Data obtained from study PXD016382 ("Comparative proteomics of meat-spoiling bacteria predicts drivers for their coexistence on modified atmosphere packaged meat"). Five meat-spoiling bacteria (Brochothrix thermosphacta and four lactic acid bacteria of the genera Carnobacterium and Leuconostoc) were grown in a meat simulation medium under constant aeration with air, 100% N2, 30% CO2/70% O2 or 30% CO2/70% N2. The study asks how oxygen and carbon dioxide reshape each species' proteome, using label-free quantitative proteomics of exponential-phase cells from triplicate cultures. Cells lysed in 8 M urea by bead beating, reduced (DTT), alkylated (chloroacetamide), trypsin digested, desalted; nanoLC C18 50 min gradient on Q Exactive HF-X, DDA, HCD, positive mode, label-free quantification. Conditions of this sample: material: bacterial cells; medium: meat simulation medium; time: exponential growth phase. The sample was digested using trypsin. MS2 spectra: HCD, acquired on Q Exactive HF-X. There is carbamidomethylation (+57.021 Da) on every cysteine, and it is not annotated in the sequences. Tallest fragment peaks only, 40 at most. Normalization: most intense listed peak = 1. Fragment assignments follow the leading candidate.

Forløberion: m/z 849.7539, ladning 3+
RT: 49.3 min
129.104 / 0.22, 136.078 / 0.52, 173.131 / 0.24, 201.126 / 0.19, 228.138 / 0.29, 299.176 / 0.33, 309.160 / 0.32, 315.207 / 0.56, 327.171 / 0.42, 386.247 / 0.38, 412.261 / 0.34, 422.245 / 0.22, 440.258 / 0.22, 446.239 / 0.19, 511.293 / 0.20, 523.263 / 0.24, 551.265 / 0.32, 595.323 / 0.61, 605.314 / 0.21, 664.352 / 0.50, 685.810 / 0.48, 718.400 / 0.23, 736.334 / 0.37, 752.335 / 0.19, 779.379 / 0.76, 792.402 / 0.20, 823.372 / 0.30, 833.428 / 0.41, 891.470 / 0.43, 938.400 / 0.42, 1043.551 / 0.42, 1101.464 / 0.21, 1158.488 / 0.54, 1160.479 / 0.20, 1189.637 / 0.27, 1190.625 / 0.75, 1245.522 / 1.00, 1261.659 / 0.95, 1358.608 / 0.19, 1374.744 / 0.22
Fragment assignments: 523.263 y5 | 752.335 y7 +ND | 823.372 y8 +A | 938.400 y9 +D | 1101.464 y10 +Y | 1158.488 y11 +G | 1245.522 y12 +S | 1358.608 y13 +I | 201.126 b2 +TV | 792.402 b7 | 891.470 b8 +V | 446.239 b8++ | 1189.637 b11 +LNA | 595.323 b11++ | 129.104 y1-H2O | 173.131 a2 | 299.176 int(LNA) | 412.261 int(LNAI) | 136.078 imm Y
ID: TVKDNAYVLNAISGYDANDSMSAK - 90%
Modified residues: none
Theoretical neutral mass: 2546.1959 Da
Precursor mass error: +17.3 ppm
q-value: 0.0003
From protein: Glutamyl-tRNA(Gln) amidotransferase subunit A (gatA, A0A5F0MIG2)